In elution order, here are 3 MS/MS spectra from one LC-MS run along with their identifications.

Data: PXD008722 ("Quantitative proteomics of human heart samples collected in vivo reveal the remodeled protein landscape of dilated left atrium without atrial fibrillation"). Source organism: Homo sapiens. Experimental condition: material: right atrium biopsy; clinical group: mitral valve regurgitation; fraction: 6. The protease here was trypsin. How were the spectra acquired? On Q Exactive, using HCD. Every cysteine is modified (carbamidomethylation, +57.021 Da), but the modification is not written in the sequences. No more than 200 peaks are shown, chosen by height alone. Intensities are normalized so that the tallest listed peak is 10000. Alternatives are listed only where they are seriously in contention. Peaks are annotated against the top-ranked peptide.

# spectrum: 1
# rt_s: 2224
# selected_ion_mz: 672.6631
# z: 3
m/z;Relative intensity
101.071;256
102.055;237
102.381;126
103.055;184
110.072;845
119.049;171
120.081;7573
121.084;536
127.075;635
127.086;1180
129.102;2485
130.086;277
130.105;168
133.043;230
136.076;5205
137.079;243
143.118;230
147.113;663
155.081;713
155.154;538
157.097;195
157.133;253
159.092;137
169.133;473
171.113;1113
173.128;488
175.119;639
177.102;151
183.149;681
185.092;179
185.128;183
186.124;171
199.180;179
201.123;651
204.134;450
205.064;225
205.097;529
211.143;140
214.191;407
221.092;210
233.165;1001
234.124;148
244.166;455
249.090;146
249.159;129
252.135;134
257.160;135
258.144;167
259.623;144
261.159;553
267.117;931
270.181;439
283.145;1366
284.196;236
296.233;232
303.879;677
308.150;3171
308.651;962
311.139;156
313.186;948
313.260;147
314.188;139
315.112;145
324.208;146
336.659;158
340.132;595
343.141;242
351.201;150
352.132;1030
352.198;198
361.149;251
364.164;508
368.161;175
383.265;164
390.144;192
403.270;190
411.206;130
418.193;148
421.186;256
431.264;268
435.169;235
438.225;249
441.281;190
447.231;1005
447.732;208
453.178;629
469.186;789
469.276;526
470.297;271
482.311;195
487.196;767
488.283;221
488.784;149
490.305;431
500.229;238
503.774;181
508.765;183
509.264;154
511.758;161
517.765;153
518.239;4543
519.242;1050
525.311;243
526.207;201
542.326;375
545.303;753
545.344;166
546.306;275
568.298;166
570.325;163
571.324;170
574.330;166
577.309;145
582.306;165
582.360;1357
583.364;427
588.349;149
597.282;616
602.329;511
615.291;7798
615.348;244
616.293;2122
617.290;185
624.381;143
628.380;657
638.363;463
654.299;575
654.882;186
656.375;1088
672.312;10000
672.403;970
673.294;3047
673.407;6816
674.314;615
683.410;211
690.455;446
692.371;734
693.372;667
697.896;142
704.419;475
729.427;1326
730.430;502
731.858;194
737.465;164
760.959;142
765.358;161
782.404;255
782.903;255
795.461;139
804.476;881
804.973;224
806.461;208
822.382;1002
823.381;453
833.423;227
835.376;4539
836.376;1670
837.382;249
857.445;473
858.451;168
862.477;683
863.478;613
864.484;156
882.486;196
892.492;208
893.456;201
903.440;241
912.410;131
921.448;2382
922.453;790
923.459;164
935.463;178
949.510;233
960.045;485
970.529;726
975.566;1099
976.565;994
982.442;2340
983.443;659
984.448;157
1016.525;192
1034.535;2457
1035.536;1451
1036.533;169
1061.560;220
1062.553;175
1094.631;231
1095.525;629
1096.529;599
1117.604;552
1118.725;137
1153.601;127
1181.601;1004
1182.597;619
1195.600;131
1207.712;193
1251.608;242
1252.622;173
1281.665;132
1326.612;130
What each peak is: y1 = 147.113, y2 = 204.134, y3 = 364.164, y4 = 421.186, y5 = 518.239, y5(2+) = 259.623, y6 = 615.291, y6(2+) = 308.150, y7(2+) = 336.659, y8 = 835.376, y8(2+) = 418.193, y9 = 982.442, y10 = 1095.525, y12 = 1251.608, y15(2+) = 782.404, b2 = 205.097, b3 = 352.132, b4 = 453.178, b7 = 765.358, b8 = 822.382, b9 = 921.448, b10 = 1034.535, b10(2+) = 517.765, b11 = 1181.601, y1-H2O = 129.102, y1-NH3 = 130.086, y2-H2O = 186.124, b4-H2O = 435.169, b9-CH4SO = 857.445, b9-H2O = 903.440, b10-CH4SO = 970.529, b10-H2O = 1016.525, b10-H2O(2+) = 508.765, b11-CH4SO = 1117.604, a2 = 177.102, a9 = 893.456, a11 = 1153.601, internal GP-CO = 127.086, internal GP = 155.081, internal GV = 157.097, internal PS = 185.092, internal GM[+15.9949] = 205.064, internal YG = 221.092, internal LF-CO = 233.165, internal M[+15.9949]T = 249.090, internal GPP = 252.135, internal LF = 261.159, internal GVL = 270.181, internal FY-CO = 283.145, internal FY = 311.139, internal PSK = 313.186, internal PGC = 315.112, internal FYG = 368.161, internal PPGCG = 469.186, internal PSKGV = 469.276, internal PSKGVL = 582.360, immonium F = 120.081, immonium C(cam) = 133.043, immonium Y = 136.076, immonium F+i = 121.084, y1-H2O+i = 130.105, immonium Y+i = 137.079, y6(2+)+i = 308.651, internal PSK+i = 314.188, b10-H2O(2+)+i = 509.264, y5+i = 519.242, internal PSKGVL+i = 583.364, y6+i = 616.293, y15(2+)+i = 782.903, b8+i = 823.381, y8+i = 836.376, y8+2i = 837.382, b9-CH4SO+i = 858.451, b9+i = 922.453, b9+2i = 923.459, y9+i = 983.443, y9+2i = 984.448, b10+i = 1035.536, b10+2i = 1036.533, y10+i = 1096.529, b11+i = 1182.597, y12+i = 1252.622
Sequence: FGM[+15.9949]TPSKGVLFYGPPGCGK
Probability correct: 0.99
Other contenders: none in contention

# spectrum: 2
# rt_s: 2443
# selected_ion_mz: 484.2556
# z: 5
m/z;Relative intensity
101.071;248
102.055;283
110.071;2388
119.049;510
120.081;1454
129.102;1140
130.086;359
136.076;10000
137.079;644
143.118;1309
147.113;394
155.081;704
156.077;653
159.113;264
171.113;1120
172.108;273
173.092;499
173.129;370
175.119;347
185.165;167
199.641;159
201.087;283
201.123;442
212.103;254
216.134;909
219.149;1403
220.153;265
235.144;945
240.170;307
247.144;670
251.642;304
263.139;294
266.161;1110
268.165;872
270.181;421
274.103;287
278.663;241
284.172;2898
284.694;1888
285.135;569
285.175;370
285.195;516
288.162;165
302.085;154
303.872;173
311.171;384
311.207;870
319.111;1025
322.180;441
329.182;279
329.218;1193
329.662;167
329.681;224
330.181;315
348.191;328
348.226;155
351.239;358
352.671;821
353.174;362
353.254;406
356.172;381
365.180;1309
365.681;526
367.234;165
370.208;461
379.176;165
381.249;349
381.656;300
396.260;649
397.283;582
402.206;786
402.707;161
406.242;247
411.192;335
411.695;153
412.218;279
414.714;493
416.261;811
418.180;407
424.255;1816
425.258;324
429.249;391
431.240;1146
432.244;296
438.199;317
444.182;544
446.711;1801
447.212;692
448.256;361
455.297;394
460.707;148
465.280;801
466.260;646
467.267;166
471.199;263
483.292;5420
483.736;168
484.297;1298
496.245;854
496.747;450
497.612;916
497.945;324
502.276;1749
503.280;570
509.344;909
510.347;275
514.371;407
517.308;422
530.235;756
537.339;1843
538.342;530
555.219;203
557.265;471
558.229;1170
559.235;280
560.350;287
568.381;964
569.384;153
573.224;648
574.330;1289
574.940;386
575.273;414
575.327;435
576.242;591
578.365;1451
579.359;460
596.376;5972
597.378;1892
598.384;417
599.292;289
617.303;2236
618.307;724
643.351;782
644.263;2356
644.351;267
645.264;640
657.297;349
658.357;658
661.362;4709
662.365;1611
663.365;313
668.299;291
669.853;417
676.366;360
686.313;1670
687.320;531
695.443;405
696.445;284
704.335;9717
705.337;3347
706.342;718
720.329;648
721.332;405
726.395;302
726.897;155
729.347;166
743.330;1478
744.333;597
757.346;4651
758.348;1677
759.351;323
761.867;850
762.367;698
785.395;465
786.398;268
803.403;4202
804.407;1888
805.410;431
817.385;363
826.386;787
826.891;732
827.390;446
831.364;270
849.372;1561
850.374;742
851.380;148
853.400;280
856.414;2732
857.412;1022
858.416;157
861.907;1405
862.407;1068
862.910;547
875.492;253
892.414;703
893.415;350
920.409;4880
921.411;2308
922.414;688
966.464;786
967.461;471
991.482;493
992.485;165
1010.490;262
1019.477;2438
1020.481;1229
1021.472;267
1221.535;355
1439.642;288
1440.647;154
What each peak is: y1 = 147.113, y2 = 284.172, y3 = 431.240, y4 = 502.276, y4(2+) = 251.642, y5 = 617.303, y6 = 704.335, y6(2+) = 352.671, y7 = 803.403, y7(2+) = 402.206, y8 = 966.464, y13(2+) = 761.867, y14(2+) = 826.386, y15(2+) = 861.907, y15(3+) = 574.940, b2 = 216.134, b3 = 329.218, b6 = 596.376, b7 = 695.443, b7(2+) = 348.226, b13(2+) = 669.853, b14(2+) = 726.395, y1-H2O = 129.102, y1-NH3 = 130.086, y2-H2O = 266.161, y5-H2O = 599.292, y7-H2O = 785.395, y14-H2O(2+) = 817.385, y15-NH3(2+) = 853.400, b3-H2O = 311.207, b5-H2O = 465.280, b5-NH3 = 466.260, b6-H2O = 578.365, a6 = 568.381, internal GI-CO = 143.118, internal PG = 155.081, internal GI = 171.113, internal AE-CO = 173.092, internal AE = 201.087, internal YV-CO = 235.144, internal YV = 263.139, internal LPG = 268.165, internal GIV = 270.181, internal SDA = 274.103, internal FH = 285.135, internal AFH = 356.172, internal PGIV = 367.234, internal LPGI = 381.249, internal KLPG = 396.260, internal GRDD = 444.182, internal DAFH = 471.199, immonium E = 102.055, immonium H = 110.071, immonium F = 120.081, immonium Y = 136.076, immonium Y+i = 137.079, y2+i = 285.175, y6(2+)+i = 353.174, y7(2+)+i = 402.707, y3+i = 432.244, b5-NH3+i = 467.267, y4+i = 503.280, a6+i = 569.384, y15(3+)+i = 575.273, b6+i = 597.378, b6+2i = 598.384, y5+i = 618.307, b7+i = 696.445, y6+i = 705.337, y6+2i = 706.342, b14(2+)+i = 726.897, y13(2+)+i = 762.367, y7-H2O+i = 786.398, y7+i = 804.407, y7+2i = 805.410, y14(2+)+i = 826.891, y14(2+)+2i = 827.390, y15(2+)+i = 862.407, y15(2+)+2i = 862.910, y8+i = 967.461
Sequence: SKLPGIVAEGRDDLYVSDAFHK
Probability correct: 0.99
Other contenders: none in contention
Likely also present: FVTVQTISGTGALR [z=3] - y1 = 175.119, b2 = 247.144, b3 = 348.191, y4 = 416.261, y5 = 517.308, y6 = 574.330, y7 = 661.362, b6 = 676.366, y9 = 875.492

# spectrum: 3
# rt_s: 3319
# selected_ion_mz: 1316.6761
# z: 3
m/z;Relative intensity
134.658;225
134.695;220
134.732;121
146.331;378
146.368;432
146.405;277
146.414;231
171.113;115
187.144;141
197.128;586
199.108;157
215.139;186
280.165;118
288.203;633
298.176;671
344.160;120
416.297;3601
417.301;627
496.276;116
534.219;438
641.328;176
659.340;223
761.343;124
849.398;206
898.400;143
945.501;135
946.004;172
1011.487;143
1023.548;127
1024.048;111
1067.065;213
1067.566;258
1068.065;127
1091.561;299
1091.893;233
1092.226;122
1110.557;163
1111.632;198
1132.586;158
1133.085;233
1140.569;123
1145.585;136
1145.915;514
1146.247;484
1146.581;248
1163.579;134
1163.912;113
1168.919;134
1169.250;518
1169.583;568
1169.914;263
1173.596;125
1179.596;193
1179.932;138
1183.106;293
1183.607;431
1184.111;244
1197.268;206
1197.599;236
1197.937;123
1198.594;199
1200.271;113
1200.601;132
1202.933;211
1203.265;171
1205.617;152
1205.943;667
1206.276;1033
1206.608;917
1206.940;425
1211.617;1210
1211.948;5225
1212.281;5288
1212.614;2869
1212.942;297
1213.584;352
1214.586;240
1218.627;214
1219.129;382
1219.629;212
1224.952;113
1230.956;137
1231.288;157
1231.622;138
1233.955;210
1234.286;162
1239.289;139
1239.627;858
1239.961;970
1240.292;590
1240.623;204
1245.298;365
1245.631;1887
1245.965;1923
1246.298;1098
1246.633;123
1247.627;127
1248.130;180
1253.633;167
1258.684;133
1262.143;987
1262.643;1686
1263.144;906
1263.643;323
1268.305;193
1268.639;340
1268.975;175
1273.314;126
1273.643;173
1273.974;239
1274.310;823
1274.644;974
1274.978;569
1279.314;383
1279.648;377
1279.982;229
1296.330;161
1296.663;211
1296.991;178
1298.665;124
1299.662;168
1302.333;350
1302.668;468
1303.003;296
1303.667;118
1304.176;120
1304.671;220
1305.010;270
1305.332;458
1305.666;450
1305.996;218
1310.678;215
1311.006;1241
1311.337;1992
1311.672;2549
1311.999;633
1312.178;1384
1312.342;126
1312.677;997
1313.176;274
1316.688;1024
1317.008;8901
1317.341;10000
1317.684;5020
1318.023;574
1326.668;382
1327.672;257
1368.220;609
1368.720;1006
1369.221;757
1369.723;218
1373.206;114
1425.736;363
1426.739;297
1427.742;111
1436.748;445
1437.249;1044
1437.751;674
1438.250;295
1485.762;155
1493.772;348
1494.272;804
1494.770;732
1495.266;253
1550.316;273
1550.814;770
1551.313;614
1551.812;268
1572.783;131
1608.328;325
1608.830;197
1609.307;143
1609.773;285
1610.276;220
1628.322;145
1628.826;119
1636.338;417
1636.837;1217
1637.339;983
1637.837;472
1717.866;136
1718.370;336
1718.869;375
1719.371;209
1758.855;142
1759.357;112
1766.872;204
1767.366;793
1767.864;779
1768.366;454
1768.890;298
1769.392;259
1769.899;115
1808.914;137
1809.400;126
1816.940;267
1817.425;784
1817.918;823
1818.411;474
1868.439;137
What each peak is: y3 = 416.297, y11 = 1258.684, y16(2+) = 945.501, y18(2+) = 1023.548, y19(2+) = 1067.065, y20(2+) = 1132.586, y21(2+) = 1183.106, y22(2+) = 1218.627, y23(2+) = 1262.143, y25(2+) = 1368.220, y26(2+) = 1436.748, y27(2+) = 1493.772, y28(2+) = 1550.316, y30(2+) = 1636.338, y31(2+) = 1717.866, y33(3+) = 1211.617, y34(3+) = 1245.298, b2 = 215.139, b8 = 849.398, b11 = 1213.584, b12 = 1326.668, b13 = 1425.736, b33(2+) = 1766.872, y23-NH3(2+) = 1253.633, b2-H2O = 197.128, b3-H2O = 298.176, b5-H2O = 496.276, b6-H2O = 659.340, a2 = 187.144, a12 = 1298.665, p-H2O(3+) = 1310.678, p-NH3(3+) = 1311.006, internal PTYGD = 534.219, y3+i = 417.301, y16(2+)+i = 946.004, y18(2+)+i = 1024.048, y19(2+)+i = 1067.566, y19(2+)+2i = 1068.065, y20(2+)+i = 1133.085, y21(2+)+i = 1183.607, y21(2+)+2i = 1184.111, b11+i = 1214.586, y22(2+)+i = 1219.129, y22(2+)+2i = 1219.629, y23(2+)+i = 1262.643, y23(2+)+2i = 1263.144, y23(2+)+3i = 1263.643, a12+i = 1299.662, p-NH3(3+)+i = 1311.337, p-NH3(3+)+2i = 1311.672, p-NH3(3+)+3i = 1311.999, b12+i = 1327.672, y25(2+)+i = 1368.720, y25(2+)+2i = 1369.221, y25(2+)+3i = 1369.723, b13+i = 1426.739, b13+2i = 1427.742, y26(2+)+i = 1437.249, y26(2+)+2i = 1437.751, y26(2+)+3i = 1438.250, y27(2+)+i = 1494.272, y27(2+)+2i = 1494.770, y27(2+)+3i = 1495.266, y28(2+)+i = 1550.814, y28(2+)+2i = 1551.313, y28(2+)+3i = 1551.812, y30(2+)+i = 1636.837, y30(2+)+2i = 1637.339, y30(2+)+3i = 1637.837, y31(2+)+i = 1718.370, y31(2+)+2i = 1718.869, y31(2+)+3i = 1719.371, b33(2+)+i = 1767.366, b33(2+)+2i = 1767.864, b33(2+)+3i = 1768.366
Sequence: LTTPTYGDLNHLVSATMSGVTTCLRFPGQLNADLRK
Probability correct: 0.99
Other contenders: none in contention